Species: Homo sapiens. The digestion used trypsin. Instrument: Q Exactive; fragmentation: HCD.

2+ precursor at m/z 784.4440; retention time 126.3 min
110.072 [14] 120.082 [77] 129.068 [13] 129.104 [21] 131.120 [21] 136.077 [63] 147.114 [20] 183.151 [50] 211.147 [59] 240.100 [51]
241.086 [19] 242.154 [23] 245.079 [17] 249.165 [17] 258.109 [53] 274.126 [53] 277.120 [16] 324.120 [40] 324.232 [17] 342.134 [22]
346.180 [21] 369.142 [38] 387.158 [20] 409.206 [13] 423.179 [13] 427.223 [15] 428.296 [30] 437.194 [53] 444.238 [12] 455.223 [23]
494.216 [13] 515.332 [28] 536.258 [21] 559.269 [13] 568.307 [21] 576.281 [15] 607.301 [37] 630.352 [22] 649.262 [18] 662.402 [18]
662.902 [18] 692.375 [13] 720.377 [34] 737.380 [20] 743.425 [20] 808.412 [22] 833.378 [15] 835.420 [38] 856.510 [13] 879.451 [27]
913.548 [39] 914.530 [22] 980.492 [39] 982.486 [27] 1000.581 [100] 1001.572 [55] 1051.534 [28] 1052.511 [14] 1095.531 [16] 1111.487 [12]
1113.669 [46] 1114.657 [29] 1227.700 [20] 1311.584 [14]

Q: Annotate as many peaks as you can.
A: y1 +K 147.11 | y4 +PAL 428.30 | y5 +S 515.33 | y6 +D 630.35 | y7 +L 743.43 | y8 +L 856.51 | y9 +G 913.55 | y10 +S 1000.58 | y11 +L 1113.67 | y13(2+) +PL 662.40 | b2 +ED 245.08 | b3 +P 342.13 | b4 +L 455.22 | b5 +L 568.31 | y1-H2O 129.10 | b3-H2O 324.12 | a4 427.22 | internal PLL 324.23 | y13(2+) M+1 662.90

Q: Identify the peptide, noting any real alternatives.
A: EDPLLSGLLDSPALK, near certain

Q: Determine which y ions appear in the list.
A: y1, y4, y5, y6, y7, y8, y9, y10, y11 and y13.